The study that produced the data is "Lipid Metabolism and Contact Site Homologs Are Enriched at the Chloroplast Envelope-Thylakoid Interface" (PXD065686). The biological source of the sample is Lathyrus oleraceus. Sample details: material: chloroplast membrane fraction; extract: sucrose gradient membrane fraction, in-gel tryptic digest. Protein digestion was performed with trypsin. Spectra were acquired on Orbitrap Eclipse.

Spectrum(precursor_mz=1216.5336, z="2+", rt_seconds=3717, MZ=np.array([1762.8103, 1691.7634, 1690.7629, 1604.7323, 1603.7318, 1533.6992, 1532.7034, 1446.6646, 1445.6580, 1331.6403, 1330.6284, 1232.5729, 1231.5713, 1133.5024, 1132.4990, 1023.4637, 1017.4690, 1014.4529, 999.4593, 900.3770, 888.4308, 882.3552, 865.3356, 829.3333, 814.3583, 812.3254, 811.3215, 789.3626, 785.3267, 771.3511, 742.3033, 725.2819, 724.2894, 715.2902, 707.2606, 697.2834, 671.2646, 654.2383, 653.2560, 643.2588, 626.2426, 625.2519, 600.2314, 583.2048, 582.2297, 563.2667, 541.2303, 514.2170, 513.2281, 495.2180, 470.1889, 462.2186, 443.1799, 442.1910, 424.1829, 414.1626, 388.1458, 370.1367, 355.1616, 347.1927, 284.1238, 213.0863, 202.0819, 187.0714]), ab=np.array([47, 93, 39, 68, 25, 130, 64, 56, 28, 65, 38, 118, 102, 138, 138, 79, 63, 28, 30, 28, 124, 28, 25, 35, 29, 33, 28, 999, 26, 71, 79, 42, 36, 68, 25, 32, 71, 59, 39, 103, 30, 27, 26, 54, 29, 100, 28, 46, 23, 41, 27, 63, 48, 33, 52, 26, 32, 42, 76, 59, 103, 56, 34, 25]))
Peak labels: 347.19 y_3 +AEK, 462.22 y_4 +D, 563.27 y_5 +T, 789.36 y_7 +PE, 888.43 y_8 +V, 1017.47 y_9 +E, 1132.50 y_10 +D, 1231.57 y_11 +V, 1330.63 y_12 +V, 1445.66 y_13 +D, 1532.70 y_14 +S, 1603.73 y_15 +A, 1690.76 y_16 +S, 187.07 b_2 +AD, 388.15 b_4 +SN, 600.23 b_6 +PD, 671.26 b_7 +A, 742.30 b_8 +A, 829.33 b_9 +S, 900.38 b_10 +A, 771.35 y_7-H2O, 999.46 y_9-H2O, 1014.45 y_20-NH3^2+, 370.14 b_4-H2O, 583.20 b_6-NH3, 653.26 b_7-H2O, 654.24 b_7-NH3, 724.29 b_8-H2O, 725.28 b_8-NH3, 811.32 b_9-H2O, 882.36 b_10-H2O, 202.08 int(SN), 213.09 int(PD), 284.12 int(PDA), 355.16 int(PDAA), 414.16 int(DSNP), 442.19 int(PDAAS), 443.18 int(PETD), 513.23 int(PDAASA), 514.22 int(PETDA), 643.26 int(PETDAE), 1133.50 y_10 isotope, 1232.57 y_11 isotope
Likeliest peptide: ADSNPDAASASDVVDEVPETDAEK (0.99)
Modified residues: none
Chemical formula: C98H154N26O46
Protein: 60S ribosomal protein L19 (KIW84_025144, A0A9D4YIQ2)
Measured neutral mass: 2431.053 Da
Residues whose order the peaks leave open: A1-D2, S3-N4, P5-D6, P18-E19, A22-K24